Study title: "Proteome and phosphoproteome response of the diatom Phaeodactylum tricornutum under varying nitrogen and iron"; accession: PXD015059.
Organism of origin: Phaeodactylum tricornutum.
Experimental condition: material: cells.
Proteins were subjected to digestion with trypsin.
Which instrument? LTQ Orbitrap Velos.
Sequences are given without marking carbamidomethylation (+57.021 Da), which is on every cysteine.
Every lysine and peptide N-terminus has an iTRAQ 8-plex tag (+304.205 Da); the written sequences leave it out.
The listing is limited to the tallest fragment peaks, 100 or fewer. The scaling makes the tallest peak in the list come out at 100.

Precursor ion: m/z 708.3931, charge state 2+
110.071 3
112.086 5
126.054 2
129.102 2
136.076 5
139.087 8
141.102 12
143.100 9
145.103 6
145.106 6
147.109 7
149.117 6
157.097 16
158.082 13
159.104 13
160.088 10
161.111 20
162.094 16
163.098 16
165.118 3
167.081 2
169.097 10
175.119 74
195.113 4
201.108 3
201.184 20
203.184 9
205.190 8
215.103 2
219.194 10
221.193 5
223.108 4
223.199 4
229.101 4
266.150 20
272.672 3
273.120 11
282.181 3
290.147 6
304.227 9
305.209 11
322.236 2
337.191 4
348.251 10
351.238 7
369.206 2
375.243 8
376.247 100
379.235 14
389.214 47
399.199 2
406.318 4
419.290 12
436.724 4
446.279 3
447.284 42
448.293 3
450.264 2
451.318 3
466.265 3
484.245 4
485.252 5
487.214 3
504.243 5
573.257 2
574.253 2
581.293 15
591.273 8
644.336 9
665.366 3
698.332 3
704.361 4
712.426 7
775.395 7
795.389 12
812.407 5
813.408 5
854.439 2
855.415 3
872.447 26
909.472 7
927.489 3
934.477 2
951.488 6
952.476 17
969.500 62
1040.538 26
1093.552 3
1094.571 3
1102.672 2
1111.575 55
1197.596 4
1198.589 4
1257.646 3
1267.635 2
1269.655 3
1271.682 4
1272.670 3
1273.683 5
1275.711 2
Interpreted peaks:
| m/z | ion |
|---|---|
| 175.12 | y(1) |
| 290.15 | y(2) |
| 389.21 | y(3) |
| 504.24 | y(4) |
| 591.27 | y(5) |
| 704.36 | y(6) |
| 775.40 | y(7) |
| 872.45 | y(8) |
| 436.72 | y(8)^2 |
| 969.50 | y(9) |
| 485.25 | y(9)^2 |
| 1040.54 | y(10) |
| 376.25 | b(1) |
| 447.28 | b(2) |
| 712.43 | b(5) |
| 273.12 | y(2)-NH3 |
| 487.21 | y(4)-NH3 |
| 573.26 | y(5)-H2O |
| 574.25 | y(5)-NH3 |
| 854.44 | y(8)-H2O |
| 855.42 | y(8)-NH3 |
| 951.49 | y(9)-H2O |
| 952.48 | y(9)-NH3 |
| 348.25 | a(1) |
| 419.29 | a(2) |
| 141.10 | int. AP-CO |
| 169.10 | int. AP |
| 195.11 | int. PP |
| 215.10 | int. DV |
| 266.15 | int. APP |
| 282.18 | int. PAI |
| 379.24 | int. PPAI |
| 466.27 | int. PPAIS |
| 581.29 | int. PPAISD |
| 112.09 | Imm-R-NH3 |
Call: AAPPAISDVDR, almost certain
Formula: C54[13C]7H102N17[15N]O20 | Monoisotopic mass: 1414.7723 Da | Cleavages seen: 10 of 10 | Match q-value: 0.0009 | Protein: Charged multivesicular body protein 6 (PHATRDRAFT_49220, B7G9V6)